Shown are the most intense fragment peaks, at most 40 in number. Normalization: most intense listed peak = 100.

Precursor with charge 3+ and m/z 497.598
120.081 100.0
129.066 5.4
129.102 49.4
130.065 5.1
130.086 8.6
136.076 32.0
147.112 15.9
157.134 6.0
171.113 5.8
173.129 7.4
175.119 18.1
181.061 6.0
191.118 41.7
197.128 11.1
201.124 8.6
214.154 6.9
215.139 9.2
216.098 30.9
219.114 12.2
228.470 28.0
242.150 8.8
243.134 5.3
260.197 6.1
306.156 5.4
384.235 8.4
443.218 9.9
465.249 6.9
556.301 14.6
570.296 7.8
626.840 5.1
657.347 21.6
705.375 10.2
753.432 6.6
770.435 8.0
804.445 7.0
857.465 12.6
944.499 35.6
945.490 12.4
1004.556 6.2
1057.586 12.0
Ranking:
- AFSQISSLTLHMR: 99%
Molecular formula: C65H107N19O19S
Matched intensity: 61%
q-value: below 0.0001
Protein's organism: Homo sapiens
Precursor neutral mass: 1489.772 Da
Matched peaks:
* 120.081 = imm. F
* 173.129 = int IS-CO
* 175.119 = y1
* 191.118 = a2
* 197.128 = int LT-H2O
* 201.124 = int IS
* 214.154 = int QI-CO
* 215.139 = int LT
* 216.098 = int SQ
* 219.114 = b2
* 242.150 = int QI
* 306.156 = y2
* 443.218 = y3
* 556.301 = y4
* 657.347 = y5
* 770.435 = y6
* 857.465 = y7
* 944.499 = y8
* 1057.586 = y9

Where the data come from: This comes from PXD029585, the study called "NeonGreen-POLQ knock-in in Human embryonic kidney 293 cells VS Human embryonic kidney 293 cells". Sample origin: Homo sapiens. Protease: trypsin. These are HCD spectra acquired on Orbitrap Exploris 480.